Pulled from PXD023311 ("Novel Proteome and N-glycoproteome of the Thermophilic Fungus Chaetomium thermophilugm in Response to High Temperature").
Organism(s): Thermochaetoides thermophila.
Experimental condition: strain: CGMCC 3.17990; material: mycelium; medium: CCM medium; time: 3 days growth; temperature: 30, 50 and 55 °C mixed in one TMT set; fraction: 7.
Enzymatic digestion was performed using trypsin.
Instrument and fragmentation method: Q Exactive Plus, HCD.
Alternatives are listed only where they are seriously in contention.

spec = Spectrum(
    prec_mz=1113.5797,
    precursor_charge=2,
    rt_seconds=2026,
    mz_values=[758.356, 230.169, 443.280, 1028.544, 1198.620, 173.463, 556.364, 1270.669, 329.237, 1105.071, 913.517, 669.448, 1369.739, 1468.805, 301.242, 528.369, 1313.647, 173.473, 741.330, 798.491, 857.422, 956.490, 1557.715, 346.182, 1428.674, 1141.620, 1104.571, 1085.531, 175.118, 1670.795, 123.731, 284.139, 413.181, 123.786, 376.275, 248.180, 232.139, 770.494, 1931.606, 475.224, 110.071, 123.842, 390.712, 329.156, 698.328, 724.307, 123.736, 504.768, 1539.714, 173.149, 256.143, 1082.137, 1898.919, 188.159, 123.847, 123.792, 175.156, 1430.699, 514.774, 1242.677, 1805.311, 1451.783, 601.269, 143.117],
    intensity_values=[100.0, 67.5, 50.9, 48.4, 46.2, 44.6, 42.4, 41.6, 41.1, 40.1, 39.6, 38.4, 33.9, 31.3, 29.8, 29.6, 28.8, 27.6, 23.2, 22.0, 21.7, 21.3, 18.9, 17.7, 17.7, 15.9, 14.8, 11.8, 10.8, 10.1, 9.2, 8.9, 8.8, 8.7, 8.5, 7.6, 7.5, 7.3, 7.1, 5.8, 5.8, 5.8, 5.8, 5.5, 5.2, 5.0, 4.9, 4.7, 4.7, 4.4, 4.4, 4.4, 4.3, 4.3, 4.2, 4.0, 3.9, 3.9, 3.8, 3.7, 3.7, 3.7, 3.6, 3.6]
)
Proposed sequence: [TMT6plex]-VNLLEDDLEVVPWENGR
How sure: 99%
Modifications: a TMT 6/10/11-plex tag on the N-terminus
Molecular formula: C96[13C]4H157N24[15N]O32
Calculated monoisotopic mass: 2225.1531 Da
Precursor error: -3.7 ppm
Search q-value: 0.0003
Organism: Chaetomium thermophilum
Observed mass: 2225.145 Da
Annotation:
- y6, 758.356
- cleaved tag, 230.169
- b2, 443.280
- b7, 1028.544
- y10, 1198.620
- b3, 556.364
- b9, 1270.669
- b1, 329.237
- parent-NH3++, 1105.071
- b6, 913.517
- b4, 669.448
- b10, 1369.739
- b11, 1468.805
- a1, 301.242
- a3, 528.369
- y11, 1313.647
- y6-NH3, 741.330
- b5, 798.491
- y7, 857.422
- y8, 956.490
- y13, 1557.715
- y3, 346.182
- y12, 1428.674
- b8, 1141.620
- parent-H2O++, 1104.571
- y9, 1085.531
- y1, 175.118
- y14, 1670.795
- PW internal, 284.139
- PWE internal, 413.181
- y2, 232.139
- a5, 770.494
- y4, 475.224
- y3-NH3, 329.156
- y13-H2O, 1539.714
- PW-CO internal, 256.143
- a9, 1242.677
- b11-NH3, 1451.783